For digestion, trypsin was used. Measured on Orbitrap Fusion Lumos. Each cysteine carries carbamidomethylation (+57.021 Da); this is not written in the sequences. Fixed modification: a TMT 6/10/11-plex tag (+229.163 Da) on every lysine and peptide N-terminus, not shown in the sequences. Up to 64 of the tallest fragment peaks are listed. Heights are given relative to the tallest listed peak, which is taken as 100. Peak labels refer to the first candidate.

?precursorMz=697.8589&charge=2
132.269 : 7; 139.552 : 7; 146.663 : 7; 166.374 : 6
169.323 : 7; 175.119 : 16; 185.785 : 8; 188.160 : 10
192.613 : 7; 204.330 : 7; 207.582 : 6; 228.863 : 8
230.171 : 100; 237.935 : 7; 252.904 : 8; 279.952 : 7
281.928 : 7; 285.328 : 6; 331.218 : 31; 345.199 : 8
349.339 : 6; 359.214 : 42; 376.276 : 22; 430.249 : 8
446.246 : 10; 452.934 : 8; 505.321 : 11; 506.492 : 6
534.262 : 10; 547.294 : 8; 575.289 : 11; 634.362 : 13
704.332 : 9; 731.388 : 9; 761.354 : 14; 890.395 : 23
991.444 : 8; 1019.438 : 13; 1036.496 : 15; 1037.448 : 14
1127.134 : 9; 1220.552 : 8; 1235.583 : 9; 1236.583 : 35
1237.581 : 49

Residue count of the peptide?
8 amino acid residues.

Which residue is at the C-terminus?
The residue is lysine (K).

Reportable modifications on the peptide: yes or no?
Nope.

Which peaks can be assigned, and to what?
y1 +K (376.28), y2 +E (505.32), y7 (1036.50), b1 +E (359.21), b2 +S (446.25), b3 +E (575.29), b4 +E (704.33), b6 +DA (890.40), b7 +E (1019.44), a1 (331.22), a3 (547.29), a7 (991.44), cleaved tag (230.17)

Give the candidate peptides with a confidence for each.
ESEEDAEK
How sure: confident, 98%
Next best: none found

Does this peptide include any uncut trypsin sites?
No.

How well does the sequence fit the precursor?
By calculation the m/z is 697.8562, which means an error of +3.9 ppm.